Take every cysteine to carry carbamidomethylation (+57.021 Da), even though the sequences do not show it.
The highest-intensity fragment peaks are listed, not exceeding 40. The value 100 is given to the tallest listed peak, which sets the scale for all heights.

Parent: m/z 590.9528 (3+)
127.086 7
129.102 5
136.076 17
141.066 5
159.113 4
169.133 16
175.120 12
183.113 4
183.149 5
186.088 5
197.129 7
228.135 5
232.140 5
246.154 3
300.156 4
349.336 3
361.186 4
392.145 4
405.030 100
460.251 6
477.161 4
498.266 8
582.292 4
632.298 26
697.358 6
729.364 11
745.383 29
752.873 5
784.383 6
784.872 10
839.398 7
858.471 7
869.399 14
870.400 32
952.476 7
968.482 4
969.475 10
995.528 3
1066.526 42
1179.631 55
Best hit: ANQSEVM(ox)HIIGDVEGR, high
Formula: C72H119N23O27S | Matched intensity: 27% | Cleavages seen: 10 of 15 | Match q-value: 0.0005 | Residues the ladder does not order: A1-N2, S4-M7, G11-D12
Peaks accounted for: 745.383 (y7) | 632.298 (y6) | 175.120 (y1) | 729.364 (y13^2) | 784.872 (y14-NH3^2) | 498.266 (y9^2) | 858.471 (y8) | 784.383 (y14-H2O^2) | 697.358 (y13-CH4SO^2) | 460.251 (y4) | 186.088 (b2) | 232.140 (y2) | 361.186 (y3) | 995.528 (y9)

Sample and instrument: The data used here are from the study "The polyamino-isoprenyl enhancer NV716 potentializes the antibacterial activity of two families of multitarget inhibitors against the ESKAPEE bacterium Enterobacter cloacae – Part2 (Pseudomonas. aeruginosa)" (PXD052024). Derived from Pseudomonas aeruginosa BWHPSA046. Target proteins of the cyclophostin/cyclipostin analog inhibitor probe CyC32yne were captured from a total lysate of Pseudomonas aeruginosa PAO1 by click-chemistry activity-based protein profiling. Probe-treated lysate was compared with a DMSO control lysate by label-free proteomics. Conditions of this sample: strain: PAO1; material: total cell lysate; extract: streptavidin enrichment of desthiobiotin-clicked proteins. Proteolysis: trypsin. The instrument was Q Exactive Plus. The software merged each recognised isotope cluster into one peak at charge 1.